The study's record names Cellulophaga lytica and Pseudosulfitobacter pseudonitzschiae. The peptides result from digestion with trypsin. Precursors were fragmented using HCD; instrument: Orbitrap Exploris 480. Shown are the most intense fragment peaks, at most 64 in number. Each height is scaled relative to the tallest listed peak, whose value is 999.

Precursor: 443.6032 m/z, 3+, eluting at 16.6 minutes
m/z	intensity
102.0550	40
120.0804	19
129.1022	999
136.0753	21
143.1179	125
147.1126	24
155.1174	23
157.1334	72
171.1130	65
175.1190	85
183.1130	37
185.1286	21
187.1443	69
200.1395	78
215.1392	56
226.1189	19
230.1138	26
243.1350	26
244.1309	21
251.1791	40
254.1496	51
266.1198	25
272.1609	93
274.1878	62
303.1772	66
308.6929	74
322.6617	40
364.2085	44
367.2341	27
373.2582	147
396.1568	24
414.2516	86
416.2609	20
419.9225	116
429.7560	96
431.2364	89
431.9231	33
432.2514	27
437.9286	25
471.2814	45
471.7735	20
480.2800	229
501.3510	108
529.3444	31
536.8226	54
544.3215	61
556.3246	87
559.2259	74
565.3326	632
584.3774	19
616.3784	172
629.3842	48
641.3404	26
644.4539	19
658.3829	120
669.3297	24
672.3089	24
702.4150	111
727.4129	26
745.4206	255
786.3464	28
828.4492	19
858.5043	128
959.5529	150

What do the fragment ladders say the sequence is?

The precursor appears at m/z 443.6032 with charge 3+; its neutral mass is 1327.788 Da.

y series (read from the C-terminus; start 19.018, water plus a proton):
y1 175.1190: +156.1012 = R
y2 274.1878: +99.0688 = V
y3 373.2582: +99.0704 = V
y4 501.3510: +128.0928 = K
y5 616.3784: +115.0274 = D
y6 745.4206: +129.0422 = E
y7 858.5043: +113.0837 = L/I
y8 959.5529: +101.0486 = T
Gap between the last y ion and the whole peptide (MH+): 369.24 = a gap of unknown composition

b series, N-terminal residue first, counted from a proton (1.007):
b2 200.1395: +199.1322 = a gap that fits A + K (order open)
b? 584.3774: +384.2379 = a gap of unknown composition
b? 828.4492: +244.0718 = a gap that fits D + E, or M(+15.99) + P (order open)

The complement of y 959.5529 lies 170.11 from b 200.1395: a gap that fits A + V, or G + L/I (order open)

These steps get as far as <199.1322><170.11>TLEDKVVR, leaving the gaps open. L = Leu or Ile.

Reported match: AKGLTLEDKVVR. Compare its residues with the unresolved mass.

Gap 199.1322 -> AK (199.132)
Gap 170.11 -> GL (170.106)
Its calculated mass is 1327.782 Da, and the precursor gives 1327.788.

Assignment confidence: 0.99
Peak labels:
565.33,y10++
745.42,y6
480.28,y8++
616.38,y5
959.55,y8
373.26,y3
858.50,y7
143.12,int(GL-CO)
419.92,y11+++
501.35,y4
429.76,y7++
272.16,int(GLT)
556.32,y10-H2O++
175.12,y1
200.14,b2
308.69,y5++
187.14,int(LT-CO)
171.11,int(GL)
274.19,y2
215.14,int(LT)
536.82,y9++
254.15,int(GLT-H2O)
629.38,y11++
364.21,y6-H2O++
102.06,immonium E
251.18,y4++
183.11,b2-NH3
727.41,y6-H2O
243.14,int(LE)
437.93,p-NH3+++
244.13,int(DK)
584.38,b6
120.08,b3-H2O++
828.45,b8